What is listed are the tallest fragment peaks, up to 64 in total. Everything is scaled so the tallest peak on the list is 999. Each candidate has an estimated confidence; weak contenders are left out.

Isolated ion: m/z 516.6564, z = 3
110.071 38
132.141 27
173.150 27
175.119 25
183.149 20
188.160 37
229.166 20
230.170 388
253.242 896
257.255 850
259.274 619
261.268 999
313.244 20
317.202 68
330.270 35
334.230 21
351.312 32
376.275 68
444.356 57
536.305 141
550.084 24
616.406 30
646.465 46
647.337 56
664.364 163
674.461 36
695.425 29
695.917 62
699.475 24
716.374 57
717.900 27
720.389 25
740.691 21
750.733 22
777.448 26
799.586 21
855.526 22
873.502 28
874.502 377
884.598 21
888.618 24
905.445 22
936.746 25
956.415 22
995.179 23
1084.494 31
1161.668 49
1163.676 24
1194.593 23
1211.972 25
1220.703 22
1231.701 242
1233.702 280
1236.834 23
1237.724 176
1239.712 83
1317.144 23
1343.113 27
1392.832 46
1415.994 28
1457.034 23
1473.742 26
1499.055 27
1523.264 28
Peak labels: y1 at 376.275 | y2 at 536.305 | y3 at 664.364 | y4 at 777.448 | y5 at 874.502 | b1 at 317.202 | b2 at 674.461 | b4 at 884.598 | y3-NH3 at 647.337 | a2 at 646.465 | tag ion at 230.170
Top hit: [TMT6plex]-SK[TMT6plex]PIQC[Carbamidomethyl]K[TMT6plex] (0.90)
PTMs: a TMT 6/10/11-plex tag on the N-terminus, a TMT 6/10/11-plex tag on K2, carbamidomethylation on C6 and a TMT 6/10/11-plex tag on K7; Calculated monoisotopic mass: 1546.9474 Da; Precursor mass error: +0.0 ppm; Matched intensity: 20%; Bond coverage: 6 of 6; Protein's organism: Mytilus galloprovincialis

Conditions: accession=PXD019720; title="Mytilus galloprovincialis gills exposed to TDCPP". Species sampled: Mytilus galloprovincialis. Sample conditions: run type: fraction series; material: gills; mixed conditions: control, solvent control (acetone) and TDCPP 10 µg/L at 7 and 28 days; extract: high pH reversed-phase peptide fraction; fraction: fraction 7. For digestion, trypsin was used. Instrument: LTQ Orbitrap Elite.